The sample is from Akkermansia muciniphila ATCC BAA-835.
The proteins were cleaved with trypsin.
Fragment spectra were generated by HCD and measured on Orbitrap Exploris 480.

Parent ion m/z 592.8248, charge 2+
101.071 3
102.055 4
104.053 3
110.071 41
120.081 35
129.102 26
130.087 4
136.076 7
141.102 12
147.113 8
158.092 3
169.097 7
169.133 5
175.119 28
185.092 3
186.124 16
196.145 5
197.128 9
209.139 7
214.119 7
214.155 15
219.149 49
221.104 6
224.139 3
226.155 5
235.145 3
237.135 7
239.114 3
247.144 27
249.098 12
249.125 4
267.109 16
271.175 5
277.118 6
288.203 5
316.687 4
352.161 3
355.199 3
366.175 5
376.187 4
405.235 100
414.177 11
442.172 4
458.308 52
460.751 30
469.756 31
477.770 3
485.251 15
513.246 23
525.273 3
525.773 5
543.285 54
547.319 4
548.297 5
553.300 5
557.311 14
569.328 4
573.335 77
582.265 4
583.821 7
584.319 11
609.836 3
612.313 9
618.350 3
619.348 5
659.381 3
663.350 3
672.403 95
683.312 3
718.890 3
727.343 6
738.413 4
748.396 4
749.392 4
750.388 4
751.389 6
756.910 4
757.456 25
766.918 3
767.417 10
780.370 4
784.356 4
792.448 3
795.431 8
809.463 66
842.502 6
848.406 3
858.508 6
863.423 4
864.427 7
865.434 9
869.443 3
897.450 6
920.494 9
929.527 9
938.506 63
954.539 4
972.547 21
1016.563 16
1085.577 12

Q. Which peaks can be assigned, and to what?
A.
* 175.12 = y1+ +R
* 288.20 = y2+ +L
* 458.31 = y4+ +GI
* 573.34 = y5+ +D
* 672.40 = y6+ +V
* 809.46 = y7+ +H
* 405.24 = y7++
* 938.51 = y8+ +E
* 469.76 = y8++
* 1085.58 = y9+ +F
* 543.29 = y9++
* 247.14 = b2+ +VF
* 376.19 = b3+ +E
* 513.25 = b4+ +H
* 612.31 = b5+ +V
* 727.34 = b6+ +D
* 784.36 = b7+ +G
* 897.45 = b8+ +I
* 158.09 = y1-NH3+
* 271.18 = y2-NH3+
* 920.49 = y8-H2O+
* 460.75 = y8-H2O++
* 219.15 = a2+
* 485.25 = a4+
* 584.32 = a5+
* 583.82 = p-H2O++
* 209.14 = int HV-CO
* 237.14 = int HV
* 239.11 = int EH-CO
* 249.10 = int EH-H2O
* 249.13 = int FE-CO
* 267.11 = int EH
* 277.12 = int FE
* 352.16 = int HVD
* 366.18 = int EHV
* 414.18 = int FEH
* 102.06 = E immonium
* 110.07 = H immonium
* 120.08 = F immonium

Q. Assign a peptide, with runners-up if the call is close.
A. VFEHVDGILR
ID confidence: very high, 99%
Alternative assignments: none

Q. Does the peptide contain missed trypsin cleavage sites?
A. It has none.

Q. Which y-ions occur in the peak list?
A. y1, y2, y4, y5, y6, y7, y8 and y9.

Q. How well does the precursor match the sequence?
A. By calculation the m/z is 592.8248, which means an error of +0.1 ppm.

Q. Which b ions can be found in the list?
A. b2, b3, b4, b5, b6, b7 and b8.